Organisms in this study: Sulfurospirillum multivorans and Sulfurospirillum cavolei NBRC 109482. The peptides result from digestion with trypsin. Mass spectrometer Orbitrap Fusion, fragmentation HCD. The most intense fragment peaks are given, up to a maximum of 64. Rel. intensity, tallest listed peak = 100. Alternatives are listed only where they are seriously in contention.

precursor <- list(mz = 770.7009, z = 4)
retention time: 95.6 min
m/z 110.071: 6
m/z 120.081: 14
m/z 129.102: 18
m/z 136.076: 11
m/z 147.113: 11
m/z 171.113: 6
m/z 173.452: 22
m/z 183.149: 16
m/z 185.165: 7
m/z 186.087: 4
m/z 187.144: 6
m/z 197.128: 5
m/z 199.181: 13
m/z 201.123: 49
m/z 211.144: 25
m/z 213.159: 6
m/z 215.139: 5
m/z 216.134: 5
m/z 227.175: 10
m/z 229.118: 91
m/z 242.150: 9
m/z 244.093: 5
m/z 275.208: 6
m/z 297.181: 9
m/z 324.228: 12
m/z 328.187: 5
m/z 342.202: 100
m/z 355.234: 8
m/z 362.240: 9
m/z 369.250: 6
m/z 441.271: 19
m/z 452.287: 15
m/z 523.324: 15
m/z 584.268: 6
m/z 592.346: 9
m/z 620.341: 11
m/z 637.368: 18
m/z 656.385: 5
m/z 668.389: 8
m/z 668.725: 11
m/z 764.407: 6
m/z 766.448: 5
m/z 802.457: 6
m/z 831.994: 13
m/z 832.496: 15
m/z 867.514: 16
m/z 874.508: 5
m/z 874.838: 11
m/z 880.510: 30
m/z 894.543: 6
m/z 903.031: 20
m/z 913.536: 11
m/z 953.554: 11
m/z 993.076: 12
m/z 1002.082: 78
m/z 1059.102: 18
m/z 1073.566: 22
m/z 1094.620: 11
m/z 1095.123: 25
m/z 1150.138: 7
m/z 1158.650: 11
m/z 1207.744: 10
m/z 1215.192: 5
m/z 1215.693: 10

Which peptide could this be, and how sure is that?
DLLVPLLQANPTAAGADVILSLKQYISKK
How sure: almost certain

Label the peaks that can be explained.
  129.102 y(1)-H2O
  136.076 imm Y
  147.113 y(1)
  183.149 int(PL-CO)
  185.165 int(LV-CO)
  186.087 int(AN)
  197.128 int(VP)
  199.181 int(LL-CO)
  201.123 a(2)
  211.144 int(PL)
  213.159 int(LV)
  216.134 int(SK)
  227.175 int(LL)
  229.118 b(2)
  242.150 int(LQ)
  244.093 int(GAD)
  275.208 y(2)
  324.228 int(PLL)
  328.187 int(DVI)
  342.202 b(3)
  355.234 int(LLQ)
  362.240 y(3)
  441.271 b(4)
  452.287 int(PLLQ)
  523.324 int(PLLQA)
  637.368 int(PLLQAN)
  668.389 y(19)+++
  668.725 y(19)+++ isotope
  766.448 y(6)
  831.994 y(15)++
  832.496 y(15)++ isotope
  867.514 y(16)++
  880.510 y(25)+++
  894.543 y(7)
  903.031 y(17)++
  913.536 y(26)+++
  953.554 y(18)++
  993.076 y(19)-H2O++
  1002.082 y(19)++
  1059.102 y(20)++
  1094.620 y(21)++
  1095.123 y(21)++ isotope
  1150.138 y(22)-NH3++
  1158.650 y(22)++
  1207.744 y(10)
  1215.192 y(23)++
  1215.693 y(23)++ isotope

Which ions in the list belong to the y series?
y1, y2, y3, y6, y7, y10, y15, y16, y17, y18, y19, y20, y21, y22, y23, y25 and y26.